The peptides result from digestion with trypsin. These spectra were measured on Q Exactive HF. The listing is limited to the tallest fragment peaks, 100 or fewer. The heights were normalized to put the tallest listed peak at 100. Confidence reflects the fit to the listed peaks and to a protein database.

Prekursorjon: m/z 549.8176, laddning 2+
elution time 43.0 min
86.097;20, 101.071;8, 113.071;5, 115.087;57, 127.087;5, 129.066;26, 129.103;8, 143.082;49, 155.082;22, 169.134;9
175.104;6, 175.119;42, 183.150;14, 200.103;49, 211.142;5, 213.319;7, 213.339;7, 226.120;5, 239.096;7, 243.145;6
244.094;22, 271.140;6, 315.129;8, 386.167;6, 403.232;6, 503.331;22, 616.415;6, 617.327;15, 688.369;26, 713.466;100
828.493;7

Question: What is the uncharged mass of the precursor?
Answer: Using (m/z − 1.00728) × 2, the mass is 1097.621 Da.

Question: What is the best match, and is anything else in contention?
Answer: AAGADPISLKR [very high]

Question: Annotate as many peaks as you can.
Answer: 175.12 y(1) | 503.33 y(4) | 616.42 y(5) | 713.47 y(6) | 828.49 y(7) | 143.08 b(2) | 200.10 b(3) | 271.14 b(4) | 386.17 b(5) | 115.09 a(2) | 243.15 a(4) | 101.07 int AG-CO | 129.07 int AG | 183.15 int PI-CO | 211.14 int PI | 244.09 int GAD | 315.13 int AGAD | 86.10 Imm-L/I

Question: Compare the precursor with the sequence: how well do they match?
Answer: By calculation the m/z is 549.8169, which means an error of +1.2 ppm.